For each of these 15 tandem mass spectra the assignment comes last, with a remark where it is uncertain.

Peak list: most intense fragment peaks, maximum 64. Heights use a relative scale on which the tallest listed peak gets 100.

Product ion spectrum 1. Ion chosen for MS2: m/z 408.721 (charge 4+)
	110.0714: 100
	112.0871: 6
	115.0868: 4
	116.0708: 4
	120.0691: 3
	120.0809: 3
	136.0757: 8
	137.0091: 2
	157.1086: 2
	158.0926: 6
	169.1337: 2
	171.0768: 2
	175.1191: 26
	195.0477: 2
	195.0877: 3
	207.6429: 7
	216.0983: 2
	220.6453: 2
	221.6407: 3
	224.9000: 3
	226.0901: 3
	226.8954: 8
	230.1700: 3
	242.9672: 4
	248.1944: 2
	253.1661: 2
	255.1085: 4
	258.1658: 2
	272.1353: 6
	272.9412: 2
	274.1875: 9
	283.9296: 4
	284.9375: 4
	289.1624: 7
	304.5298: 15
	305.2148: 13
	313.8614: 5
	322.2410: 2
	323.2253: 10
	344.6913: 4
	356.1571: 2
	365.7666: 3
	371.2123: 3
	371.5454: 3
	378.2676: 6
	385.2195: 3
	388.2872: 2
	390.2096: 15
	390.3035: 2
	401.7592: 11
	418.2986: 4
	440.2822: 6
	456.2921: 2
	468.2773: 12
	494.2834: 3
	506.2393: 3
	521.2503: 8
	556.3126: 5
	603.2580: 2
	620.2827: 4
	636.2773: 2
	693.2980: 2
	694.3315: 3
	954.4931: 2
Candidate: (tmtpro)-IIRDHGDMTNR, confident, 99%
Share of listed intensity explained: 58%
Bonds covered: 8 of 10
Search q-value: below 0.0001
Taxon: Homo sapiens
Precursor neutral mass: 1630.855 Da
Explained peaks: {"110.0714": "immonium H", "175.1191": "y1", "390.2096": "y3", "305.2148": "tag ion", "401.7592": "b4(2+)", "521.2503": "y4", "289.1624": "y2", "112.0871": "immonium R-NH3", "158.0926": "y1-NH3", "272.1353": "y2-NH3", "556.3126": "b7(2+)", "313.8614": "b5(3+)", "418.2986": "b1", "371.5454": "b7(3+) 13C", "195.0877": "int. HG", "385.2195": "int. IRD", "371.2123": "b7(3+)", "636.2773": "y5", "693.2980": "y6", "390.3035": "a1", "216.0983": "int. TN", "157.1086": "y1-H2O"}

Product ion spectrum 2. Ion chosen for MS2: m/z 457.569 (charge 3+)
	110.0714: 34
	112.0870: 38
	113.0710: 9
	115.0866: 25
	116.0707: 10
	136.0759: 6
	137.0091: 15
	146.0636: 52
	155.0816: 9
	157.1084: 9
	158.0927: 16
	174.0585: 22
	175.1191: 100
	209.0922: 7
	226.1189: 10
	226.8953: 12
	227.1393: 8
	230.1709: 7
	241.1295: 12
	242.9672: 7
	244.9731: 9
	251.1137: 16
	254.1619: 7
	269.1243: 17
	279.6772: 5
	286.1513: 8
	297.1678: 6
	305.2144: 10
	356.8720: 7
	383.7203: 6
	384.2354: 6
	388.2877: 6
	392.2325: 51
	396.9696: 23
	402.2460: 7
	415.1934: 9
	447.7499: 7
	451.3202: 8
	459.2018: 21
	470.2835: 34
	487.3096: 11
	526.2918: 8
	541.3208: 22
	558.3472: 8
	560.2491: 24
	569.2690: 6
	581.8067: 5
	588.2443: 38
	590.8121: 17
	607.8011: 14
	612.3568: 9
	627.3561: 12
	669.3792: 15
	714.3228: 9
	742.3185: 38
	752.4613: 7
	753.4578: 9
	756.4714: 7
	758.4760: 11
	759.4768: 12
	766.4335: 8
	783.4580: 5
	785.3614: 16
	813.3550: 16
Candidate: (ac)-MEREPGAAGVRR, confident, 99%
Share of listed intensity explained: 66%
Bonds covered: 8 of 11
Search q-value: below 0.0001
Taxon: Homo sapiens
Precursor neutral mass: 1369.685 Da
Explained peaks: {"175.1191": "y1", "146.0636": "a1", "392.2325": "y8(2+)", "742.3185": "b6", "588.2443": "b4", "112.0870": "immonium R-NH3", "470.2835": "y4-NH3", "560.2491": "a4", "541.3208": "y5-NH3", "174.0585": "b1", "459.2018": "b3", "590.8121": "y11-NH3(2+)", "813.3550": "b7", "785.3614": "a7", "158.0927": "y1-NH3", "669.3792": "y7-NH3", "487.3096": "y4", "226.1189": "int. PGA", "157.1084": "y1-H2O", "612.3568": "y6-NH3", "155.0816": "int. PG", "714.3228": "a6", "415.1934": "int. ERE", "526.2918": "y10-NH3(2+)", "558.3472": "y5", "766.4335": "y8-NH3", "286.1513": "int. ER", "356.8720": "y10(3+)", "447.7499": "y9-H2O(2+)", "383.7203": "y8-NH3(2+)", "384.2354": "int. AGVR", "783.4580": "y8", "279.6772": "y5(2+)"}

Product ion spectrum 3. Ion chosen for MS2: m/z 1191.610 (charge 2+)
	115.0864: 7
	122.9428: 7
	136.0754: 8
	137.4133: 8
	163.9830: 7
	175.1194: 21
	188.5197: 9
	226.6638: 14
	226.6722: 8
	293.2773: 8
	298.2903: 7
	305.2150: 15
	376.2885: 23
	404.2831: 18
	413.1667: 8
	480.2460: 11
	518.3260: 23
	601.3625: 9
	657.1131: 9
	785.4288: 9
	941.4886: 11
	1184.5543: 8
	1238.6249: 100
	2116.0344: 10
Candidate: (tmtpro)-VNM(ox)PPAVDPAEFFVLMER, fairly confident, 90%
Share of listed intensity explained: 67%
Bonds covered: 5 of 17
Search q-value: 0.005
Taxon: Homo sapiens
Precursor neutral mass: 2381.205 Da
Explained peaks: {"1238.6249": "y10", "518.3260": "b2", "376.2885": "a1", "175.1194": "y1", "404.2831": "b1", "305.2150": "tag ion", "480.2460": "int. PPAVD", "941.4886": "y7", "601.3625": "b3-CH4SO", "413.1667": "int. DPAE"}

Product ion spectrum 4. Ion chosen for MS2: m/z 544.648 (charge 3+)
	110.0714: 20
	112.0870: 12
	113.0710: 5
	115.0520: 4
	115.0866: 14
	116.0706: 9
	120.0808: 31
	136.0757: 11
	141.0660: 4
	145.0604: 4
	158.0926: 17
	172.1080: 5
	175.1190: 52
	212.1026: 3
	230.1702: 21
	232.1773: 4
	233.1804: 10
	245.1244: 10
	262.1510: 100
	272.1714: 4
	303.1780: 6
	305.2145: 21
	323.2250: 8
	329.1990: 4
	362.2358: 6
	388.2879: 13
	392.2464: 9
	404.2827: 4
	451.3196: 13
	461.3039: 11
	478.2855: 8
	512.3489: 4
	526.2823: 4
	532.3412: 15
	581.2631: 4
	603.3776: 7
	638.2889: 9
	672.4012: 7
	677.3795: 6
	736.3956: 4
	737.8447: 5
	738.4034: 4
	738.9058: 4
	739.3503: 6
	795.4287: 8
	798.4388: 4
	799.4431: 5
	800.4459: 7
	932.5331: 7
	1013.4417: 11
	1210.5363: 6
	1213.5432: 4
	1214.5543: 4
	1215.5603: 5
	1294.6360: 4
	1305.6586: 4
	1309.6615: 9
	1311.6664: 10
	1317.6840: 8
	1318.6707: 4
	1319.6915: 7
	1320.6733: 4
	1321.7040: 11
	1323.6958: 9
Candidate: (tmtpro)-SIGDGQYK(tmtpro)R, fairly confident, 90%
Share of listed intensity explained: 21%
Bonds covered: 3 of 8
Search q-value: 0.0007
Taxon: Homo sapiens
Precursor neutral mass: 1630.922 Da
Explained peaks: {"175.1190": "y1", "305.2145": "tag ion", "158.0926": "y1-NH3", "112.0870": "immonium R-NH3", "136.0757": "immonium Y", "392.2464": "b1", "478.2855": "y5(2+)", "677.3795": "b4"}

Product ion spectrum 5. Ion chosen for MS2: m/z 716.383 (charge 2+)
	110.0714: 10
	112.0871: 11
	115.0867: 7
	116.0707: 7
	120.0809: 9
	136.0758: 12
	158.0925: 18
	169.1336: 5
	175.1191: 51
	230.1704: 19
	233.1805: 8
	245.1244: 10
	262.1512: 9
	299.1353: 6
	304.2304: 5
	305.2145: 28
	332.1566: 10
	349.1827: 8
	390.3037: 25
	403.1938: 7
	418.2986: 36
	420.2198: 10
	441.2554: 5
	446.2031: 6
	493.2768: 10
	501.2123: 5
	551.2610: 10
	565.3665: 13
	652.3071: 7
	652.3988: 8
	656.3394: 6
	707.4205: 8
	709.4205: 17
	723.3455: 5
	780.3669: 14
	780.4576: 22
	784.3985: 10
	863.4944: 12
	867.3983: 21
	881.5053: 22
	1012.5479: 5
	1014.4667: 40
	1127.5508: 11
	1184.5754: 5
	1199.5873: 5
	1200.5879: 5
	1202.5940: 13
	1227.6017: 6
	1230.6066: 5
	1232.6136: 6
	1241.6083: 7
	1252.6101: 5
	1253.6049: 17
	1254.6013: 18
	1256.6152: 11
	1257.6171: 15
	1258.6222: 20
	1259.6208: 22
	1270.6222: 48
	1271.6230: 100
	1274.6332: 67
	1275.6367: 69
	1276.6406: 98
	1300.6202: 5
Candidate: (tmtpro)-LFSGATMASSR, confident, 99%
Share of listed intensity explained: 38%
Bonds covered: 10 of 10
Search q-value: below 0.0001
Taxon: Homo sapiens
Precursor neutral mass: 1430.751 Da
Explained peaks: {"175.1191": "y1", "1014.4667": "y10", "418.2986": "b1", "305.2145": "tag ion", "390.3037": "a1", "780.4576": "b5", "881.5053": "b6", "867.3983": "y9", "158.0925": "y1-NH3", "709.4205": "b4", "780.3669": "y8", "565.3665": "b2", "863.4944": "b6-H2O", "112.0871": "immonium R-NH3", "551.2610": "y5", "245.1244": "y2-NH3", "420.2198": "y4", "332.1566": "y3-NH3", "262.1512": "y2", "120.0809": "immonium F", "349.1827": "y3", "652.3988": "b3", "403.1938": "y4-NH3", "652.3071": "y6", "1012.5479": "b7", "723.3455": "y7"}

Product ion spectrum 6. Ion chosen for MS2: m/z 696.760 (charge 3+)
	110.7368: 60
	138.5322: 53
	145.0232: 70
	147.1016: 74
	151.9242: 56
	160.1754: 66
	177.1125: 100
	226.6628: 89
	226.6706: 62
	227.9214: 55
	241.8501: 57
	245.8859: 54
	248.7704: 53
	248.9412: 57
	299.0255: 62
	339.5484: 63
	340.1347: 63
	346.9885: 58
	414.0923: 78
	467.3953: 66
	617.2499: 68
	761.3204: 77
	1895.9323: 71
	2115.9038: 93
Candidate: no reliable match
Precursor neutral mass: 2087.258 Da

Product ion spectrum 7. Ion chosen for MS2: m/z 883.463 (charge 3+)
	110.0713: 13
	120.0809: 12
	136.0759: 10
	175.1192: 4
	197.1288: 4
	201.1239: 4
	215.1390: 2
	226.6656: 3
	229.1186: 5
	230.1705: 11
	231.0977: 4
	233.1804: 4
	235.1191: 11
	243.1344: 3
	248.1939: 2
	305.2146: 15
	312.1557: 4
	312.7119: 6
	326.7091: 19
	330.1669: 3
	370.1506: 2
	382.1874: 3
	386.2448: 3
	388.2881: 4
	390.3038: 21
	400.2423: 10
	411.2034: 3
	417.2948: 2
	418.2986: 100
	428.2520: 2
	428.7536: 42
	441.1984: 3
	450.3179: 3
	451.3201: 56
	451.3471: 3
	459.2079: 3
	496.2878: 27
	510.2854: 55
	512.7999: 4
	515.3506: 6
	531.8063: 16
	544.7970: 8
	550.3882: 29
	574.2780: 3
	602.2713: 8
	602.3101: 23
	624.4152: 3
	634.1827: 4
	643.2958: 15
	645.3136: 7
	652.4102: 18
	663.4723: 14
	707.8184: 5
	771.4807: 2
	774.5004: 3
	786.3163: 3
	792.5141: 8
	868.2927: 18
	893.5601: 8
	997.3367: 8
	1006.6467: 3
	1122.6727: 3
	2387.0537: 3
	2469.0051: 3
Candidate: unknown
Precursor neutral mass: 2647.367 Da

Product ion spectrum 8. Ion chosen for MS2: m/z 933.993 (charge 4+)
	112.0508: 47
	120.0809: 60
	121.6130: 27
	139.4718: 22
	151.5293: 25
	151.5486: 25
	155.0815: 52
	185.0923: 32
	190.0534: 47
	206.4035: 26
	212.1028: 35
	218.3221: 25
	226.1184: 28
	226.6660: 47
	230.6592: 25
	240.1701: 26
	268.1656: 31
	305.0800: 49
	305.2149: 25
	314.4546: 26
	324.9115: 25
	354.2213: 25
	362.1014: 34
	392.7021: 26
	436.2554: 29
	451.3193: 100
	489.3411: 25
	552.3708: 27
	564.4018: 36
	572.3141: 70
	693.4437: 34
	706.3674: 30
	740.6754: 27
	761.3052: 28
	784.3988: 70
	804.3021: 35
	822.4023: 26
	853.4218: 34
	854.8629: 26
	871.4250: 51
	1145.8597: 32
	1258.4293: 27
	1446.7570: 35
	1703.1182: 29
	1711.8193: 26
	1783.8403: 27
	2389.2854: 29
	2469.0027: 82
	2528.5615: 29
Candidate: unassigned
Precursor neutral mass: 3731.943 Da

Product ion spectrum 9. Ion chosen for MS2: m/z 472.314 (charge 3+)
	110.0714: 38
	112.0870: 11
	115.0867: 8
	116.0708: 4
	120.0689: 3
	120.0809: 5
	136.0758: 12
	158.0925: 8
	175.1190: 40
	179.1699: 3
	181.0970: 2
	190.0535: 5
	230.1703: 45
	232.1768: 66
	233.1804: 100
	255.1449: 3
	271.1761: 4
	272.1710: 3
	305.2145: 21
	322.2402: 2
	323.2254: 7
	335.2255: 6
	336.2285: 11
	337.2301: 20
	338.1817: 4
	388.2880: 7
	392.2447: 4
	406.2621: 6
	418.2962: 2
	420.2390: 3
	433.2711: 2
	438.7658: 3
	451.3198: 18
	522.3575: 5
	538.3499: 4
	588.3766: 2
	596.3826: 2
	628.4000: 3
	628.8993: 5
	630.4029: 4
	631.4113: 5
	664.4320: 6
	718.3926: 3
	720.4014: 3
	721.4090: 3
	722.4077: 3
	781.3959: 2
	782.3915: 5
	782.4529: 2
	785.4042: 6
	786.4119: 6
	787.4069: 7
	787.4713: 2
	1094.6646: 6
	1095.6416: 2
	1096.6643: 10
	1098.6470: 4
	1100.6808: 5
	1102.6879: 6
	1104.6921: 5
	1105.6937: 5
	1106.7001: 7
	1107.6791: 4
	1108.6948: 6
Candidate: none found
Precursor neutral mass: 1413.920 Da

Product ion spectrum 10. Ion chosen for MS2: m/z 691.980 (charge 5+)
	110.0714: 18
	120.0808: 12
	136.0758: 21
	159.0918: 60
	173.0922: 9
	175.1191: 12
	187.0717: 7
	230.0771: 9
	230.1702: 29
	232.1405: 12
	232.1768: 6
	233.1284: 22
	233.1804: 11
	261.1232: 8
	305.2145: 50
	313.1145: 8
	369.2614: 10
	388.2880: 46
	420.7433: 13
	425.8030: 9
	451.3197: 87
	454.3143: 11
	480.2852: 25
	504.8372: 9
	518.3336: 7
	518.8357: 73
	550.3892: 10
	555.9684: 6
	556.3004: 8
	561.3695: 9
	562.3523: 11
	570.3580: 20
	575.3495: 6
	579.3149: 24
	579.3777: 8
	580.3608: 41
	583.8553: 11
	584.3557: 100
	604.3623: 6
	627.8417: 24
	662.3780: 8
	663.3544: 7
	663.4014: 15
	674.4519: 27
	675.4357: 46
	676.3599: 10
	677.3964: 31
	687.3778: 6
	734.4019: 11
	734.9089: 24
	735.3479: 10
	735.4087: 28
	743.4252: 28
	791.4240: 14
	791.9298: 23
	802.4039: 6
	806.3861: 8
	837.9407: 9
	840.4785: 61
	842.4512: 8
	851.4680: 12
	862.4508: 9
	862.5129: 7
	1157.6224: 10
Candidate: no peptide assigned
Precursor neutral mass: 3454.864 Da

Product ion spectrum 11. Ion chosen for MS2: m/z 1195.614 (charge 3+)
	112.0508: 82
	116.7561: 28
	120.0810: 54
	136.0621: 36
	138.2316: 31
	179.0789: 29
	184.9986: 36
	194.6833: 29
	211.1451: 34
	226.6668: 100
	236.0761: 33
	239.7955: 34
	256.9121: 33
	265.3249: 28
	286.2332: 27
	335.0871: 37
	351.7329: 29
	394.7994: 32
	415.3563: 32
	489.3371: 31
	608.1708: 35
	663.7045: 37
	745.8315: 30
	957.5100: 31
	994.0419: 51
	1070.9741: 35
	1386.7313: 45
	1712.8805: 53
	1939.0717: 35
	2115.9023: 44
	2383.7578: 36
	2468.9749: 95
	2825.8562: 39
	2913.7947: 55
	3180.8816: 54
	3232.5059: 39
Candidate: no reliable match
Precursor neutral mass: 3583.820 Da

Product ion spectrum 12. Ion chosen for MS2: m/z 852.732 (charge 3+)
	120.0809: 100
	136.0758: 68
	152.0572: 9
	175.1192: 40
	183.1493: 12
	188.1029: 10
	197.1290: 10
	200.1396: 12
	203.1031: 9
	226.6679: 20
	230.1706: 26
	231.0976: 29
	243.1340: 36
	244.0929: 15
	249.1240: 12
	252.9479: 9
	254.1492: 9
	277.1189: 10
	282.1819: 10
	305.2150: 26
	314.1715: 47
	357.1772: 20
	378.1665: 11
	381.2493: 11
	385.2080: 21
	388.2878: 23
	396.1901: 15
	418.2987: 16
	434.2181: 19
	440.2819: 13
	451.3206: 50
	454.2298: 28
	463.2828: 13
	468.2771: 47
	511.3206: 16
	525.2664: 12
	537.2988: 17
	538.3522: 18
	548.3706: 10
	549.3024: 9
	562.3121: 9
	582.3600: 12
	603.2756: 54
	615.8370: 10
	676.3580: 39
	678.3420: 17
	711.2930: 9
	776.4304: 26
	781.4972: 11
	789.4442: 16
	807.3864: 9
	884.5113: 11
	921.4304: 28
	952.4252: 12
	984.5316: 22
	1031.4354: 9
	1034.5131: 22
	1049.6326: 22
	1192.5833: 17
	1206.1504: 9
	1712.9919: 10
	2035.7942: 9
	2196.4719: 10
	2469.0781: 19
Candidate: none found
Precursor neutral mass: 2555.174 Da

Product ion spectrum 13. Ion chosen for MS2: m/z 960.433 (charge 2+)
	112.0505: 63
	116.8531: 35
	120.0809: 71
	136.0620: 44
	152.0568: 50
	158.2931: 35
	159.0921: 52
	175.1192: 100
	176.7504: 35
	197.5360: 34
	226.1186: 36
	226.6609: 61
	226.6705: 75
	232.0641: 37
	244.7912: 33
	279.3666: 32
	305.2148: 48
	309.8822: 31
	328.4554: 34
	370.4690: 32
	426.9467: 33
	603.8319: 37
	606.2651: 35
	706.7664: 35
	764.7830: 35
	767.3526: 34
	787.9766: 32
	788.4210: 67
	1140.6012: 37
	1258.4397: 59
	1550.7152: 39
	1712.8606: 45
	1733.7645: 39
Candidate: no peptide assigned
Precursor neutral mass: 1918.851 Da

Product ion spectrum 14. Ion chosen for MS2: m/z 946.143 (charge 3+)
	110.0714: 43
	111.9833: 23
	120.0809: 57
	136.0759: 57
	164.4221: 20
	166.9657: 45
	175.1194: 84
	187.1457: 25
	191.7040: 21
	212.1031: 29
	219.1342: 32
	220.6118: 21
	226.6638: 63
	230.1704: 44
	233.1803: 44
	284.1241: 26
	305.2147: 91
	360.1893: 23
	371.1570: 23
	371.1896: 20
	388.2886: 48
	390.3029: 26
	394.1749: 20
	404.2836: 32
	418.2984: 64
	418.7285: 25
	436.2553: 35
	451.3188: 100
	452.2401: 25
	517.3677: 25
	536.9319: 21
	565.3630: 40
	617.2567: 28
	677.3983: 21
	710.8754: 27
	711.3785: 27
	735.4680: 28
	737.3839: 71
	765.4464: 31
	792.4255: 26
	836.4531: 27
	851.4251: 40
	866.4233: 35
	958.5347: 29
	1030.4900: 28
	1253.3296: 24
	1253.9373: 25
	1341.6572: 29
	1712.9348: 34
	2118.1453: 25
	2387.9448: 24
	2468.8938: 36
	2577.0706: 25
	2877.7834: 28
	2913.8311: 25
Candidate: unidentified
Precursor neutral mass: 2835.407 Da

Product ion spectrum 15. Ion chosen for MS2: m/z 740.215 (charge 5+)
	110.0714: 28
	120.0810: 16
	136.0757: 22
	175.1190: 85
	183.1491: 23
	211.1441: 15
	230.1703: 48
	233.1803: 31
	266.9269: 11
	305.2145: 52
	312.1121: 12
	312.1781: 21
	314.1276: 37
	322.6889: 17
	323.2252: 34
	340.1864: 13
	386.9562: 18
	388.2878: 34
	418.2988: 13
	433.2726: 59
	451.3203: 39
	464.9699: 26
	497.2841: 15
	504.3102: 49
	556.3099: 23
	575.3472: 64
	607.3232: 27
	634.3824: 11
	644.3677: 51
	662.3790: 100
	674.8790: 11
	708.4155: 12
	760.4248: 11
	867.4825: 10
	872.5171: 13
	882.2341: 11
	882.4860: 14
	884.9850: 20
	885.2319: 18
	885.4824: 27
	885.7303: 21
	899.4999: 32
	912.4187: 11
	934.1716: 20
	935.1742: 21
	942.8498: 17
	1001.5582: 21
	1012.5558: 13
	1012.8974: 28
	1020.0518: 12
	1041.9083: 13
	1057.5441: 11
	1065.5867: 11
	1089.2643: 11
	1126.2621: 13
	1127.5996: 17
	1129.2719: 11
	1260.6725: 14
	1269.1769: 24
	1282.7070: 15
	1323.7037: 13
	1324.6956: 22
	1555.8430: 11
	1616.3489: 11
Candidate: no peptide assigned
Precursor neutral mass: 3696.039 Da

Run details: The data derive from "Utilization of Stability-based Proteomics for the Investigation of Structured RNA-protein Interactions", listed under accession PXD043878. Sample: Homo sapiens. Recorded for this sample: strain: LNCaP; material: nuclear lysate. Enzymatic digestion was performed using trypsin. MS instrument: Orbitrap Exploris 480 | fragmentation: HCD.